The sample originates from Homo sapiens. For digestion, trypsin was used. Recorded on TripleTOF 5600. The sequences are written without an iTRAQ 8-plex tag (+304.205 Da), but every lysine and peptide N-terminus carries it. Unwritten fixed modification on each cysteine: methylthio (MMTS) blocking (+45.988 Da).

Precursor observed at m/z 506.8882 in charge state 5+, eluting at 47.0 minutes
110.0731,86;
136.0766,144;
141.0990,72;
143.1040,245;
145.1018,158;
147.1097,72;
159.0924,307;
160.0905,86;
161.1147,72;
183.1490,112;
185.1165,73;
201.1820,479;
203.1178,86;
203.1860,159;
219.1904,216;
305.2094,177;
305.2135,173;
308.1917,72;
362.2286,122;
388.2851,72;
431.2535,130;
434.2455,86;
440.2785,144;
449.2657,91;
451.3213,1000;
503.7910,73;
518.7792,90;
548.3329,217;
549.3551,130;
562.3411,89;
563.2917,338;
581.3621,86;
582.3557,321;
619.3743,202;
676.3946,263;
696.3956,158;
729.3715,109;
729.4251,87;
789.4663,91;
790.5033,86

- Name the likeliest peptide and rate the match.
  GSVAIWSGKPPICEK 99%

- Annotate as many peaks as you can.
  159.0924 is imm W, 305.2135 is tag ion, 362.2286 is b1, 431.2535 is b2-H2O, 449.2657 is b2, 451.3213 is y1, 518.7792 is y6^2, 548.3329 is b3, 562.3411 is y2-H2O, 619.3743 is b4, 729.3715 is y3

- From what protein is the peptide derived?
  Membrane cofactor protein (CD46, P15529), residues 145 to 159.

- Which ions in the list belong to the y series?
  y1, y3 and y6.

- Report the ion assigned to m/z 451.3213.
  The peak at m/z 451.3213 is y1: the last residue (K), charge 1+.